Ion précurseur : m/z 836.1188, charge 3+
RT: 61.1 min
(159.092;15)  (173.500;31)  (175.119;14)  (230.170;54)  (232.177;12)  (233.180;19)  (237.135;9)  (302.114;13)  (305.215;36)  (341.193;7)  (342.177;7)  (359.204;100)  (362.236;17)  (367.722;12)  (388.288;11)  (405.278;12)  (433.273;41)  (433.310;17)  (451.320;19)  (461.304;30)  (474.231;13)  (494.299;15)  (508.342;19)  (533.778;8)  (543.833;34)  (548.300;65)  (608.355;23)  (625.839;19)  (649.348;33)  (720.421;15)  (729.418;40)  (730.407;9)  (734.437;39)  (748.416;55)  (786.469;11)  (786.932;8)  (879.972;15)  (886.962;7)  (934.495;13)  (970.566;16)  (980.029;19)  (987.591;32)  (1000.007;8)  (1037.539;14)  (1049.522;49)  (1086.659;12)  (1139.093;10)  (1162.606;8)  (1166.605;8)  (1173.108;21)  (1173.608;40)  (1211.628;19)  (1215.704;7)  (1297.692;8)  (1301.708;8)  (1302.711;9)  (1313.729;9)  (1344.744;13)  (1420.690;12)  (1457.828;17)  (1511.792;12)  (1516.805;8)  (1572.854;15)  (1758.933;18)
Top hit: (tmtpro)-QDTVWDIEEVPRPEGK(tmtpro)
Confidence in the match: 99%
Precursor error: -0.6 ppm
Intensity explained: 61%
Backbone bonds with an ion: 13 of 15
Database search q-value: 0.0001
Order taken from the database: P11-R12, P13-E14
Identified fragments:
b2	548.300
b4	748.416
b6	1049.522
b1	433.273
y10(2+)	729.418
y4	734.437
intact tag	305.215
y7(2+)	543.833
b3	649.348
y6	987.591
y8(2+)	608.355
y1	451.320
y14(2+)	980.029
y2	508.342
y12	1758.933
y10	1457.828
y1-H2O	433.310
y6-NH3	970.566
y11	1572.854
y12(2+)	879.972
a4	720.421
y6(2+)	494.299
imm(W)	159.092
y15(2+)	1037.539
b5	934.495
int. WD	302.114
y9	1344.744
a1	405.278
b9	1420.690
y4(2+)	367.722
y7	1086.659
b4-H2O	730.407
b7	1162.606
y11(2+)	786.932
b14(2+)	1000.007
b12(2+)	886.962
y8	1215.704

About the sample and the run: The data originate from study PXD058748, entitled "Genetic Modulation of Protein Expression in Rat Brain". Source organism: Rattus norvegicus. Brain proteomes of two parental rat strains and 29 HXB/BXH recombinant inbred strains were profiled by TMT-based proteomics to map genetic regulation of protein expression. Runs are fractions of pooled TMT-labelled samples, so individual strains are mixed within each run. Sample details: material: whole brain. Cleaved with trypsin. Instrument: Orbitrap Fusion (fragmentation by HCD).